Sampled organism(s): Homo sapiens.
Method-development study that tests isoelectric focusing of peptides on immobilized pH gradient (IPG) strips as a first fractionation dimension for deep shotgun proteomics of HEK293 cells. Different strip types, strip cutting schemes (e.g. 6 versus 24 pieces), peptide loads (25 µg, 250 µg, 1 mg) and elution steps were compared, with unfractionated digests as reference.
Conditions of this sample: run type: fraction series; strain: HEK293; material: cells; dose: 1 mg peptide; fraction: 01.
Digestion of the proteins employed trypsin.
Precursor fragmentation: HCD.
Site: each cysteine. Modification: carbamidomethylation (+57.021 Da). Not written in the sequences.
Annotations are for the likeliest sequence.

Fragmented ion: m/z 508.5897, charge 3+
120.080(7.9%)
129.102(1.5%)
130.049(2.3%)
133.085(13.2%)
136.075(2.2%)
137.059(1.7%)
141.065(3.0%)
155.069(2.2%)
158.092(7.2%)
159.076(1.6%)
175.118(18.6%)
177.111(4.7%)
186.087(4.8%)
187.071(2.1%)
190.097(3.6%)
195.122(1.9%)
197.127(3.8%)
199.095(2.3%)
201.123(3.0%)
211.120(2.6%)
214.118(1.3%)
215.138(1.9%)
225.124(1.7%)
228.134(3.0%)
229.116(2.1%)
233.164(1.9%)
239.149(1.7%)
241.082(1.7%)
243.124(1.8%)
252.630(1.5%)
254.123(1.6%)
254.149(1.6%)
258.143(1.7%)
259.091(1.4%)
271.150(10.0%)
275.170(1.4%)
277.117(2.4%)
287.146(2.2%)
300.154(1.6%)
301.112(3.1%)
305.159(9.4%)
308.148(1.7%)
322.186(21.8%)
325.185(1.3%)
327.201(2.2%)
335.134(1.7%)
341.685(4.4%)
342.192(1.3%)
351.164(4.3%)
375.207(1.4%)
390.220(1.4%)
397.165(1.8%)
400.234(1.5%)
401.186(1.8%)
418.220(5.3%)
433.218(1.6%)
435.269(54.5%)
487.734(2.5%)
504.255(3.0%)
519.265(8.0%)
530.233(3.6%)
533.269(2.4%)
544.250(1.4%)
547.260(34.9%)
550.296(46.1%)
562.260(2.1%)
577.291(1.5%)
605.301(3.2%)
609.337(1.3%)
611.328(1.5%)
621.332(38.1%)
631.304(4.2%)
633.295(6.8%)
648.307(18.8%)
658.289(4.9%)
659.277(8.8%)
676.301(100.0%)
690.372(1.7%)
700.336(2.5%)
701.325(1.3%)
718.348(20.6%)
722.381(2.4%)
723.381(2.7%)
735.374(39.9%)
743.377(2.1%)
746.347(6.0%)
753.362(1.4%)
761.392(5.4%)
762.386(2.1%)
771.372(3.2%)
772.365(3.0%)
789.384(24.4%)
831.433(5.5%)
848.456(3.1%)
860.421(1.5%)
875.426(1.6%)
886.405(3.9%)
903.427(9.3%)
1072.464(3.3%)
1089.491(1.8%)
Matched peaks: 175.118 = y1 +R, 322.186 = y2 +F, 435.269 = y3 +L, 550.296 = y4 +D, 621.332 = y5 +A, 735.374 = y6 +N, 848.456 = y7 +L, 271.150 = b2 +[Carbamyl]-AR, 418.220 = b3 +F, 547.260 = b4 +E, 676.301 = b5 +E, 789.384 = b6 +L, 903.427 = b7 +N, 487.734 = b8 2+ +A, 1089.491 = b9 +D, 158.092 = y1-NH3, 305.159 = y2-NH3, 533.269 = y4-NH3, 718.348 = y6-NH3, 831.433 = y7-NH3, 254.123 = b2-NH3, 530.233 = b4-NH3, 658.289 = b5-H2O, 659.277 = b5-NH3, 771.372 = b6-H2O, 772.365 = b6-NH3, 886.405 = b7-NH3, 1072.464 = b9-NH3, 390.220 = a3, 519.265 = a4, 648.307 = a5, 761.392 = a6, 159.076 = int. AD-CO, 186.087 = int. NA, 187.071 = int. AD, 201.123 = int. DL-CO, 228.134 = int. LN, 229.116 = int. DL, 241.082 = int. EE-H2O, 259.091 = int. EE, 277.117 = int. FE, 300.154 = int. ADL, 301.112 = int. NAD, 433.218 = int. RFE, 562.260 = int. RFEE, 120.080 = imm F
Possible peptides:
- [Carbamyl]-ARFEELNADLFR, probability 99%
PTMs: carbamylation on the N-terminus
Molecular formula: C67H102N20O21
Calculated monoisotopic mass: 1522.7528 Da
Bond coverage: 10 of 11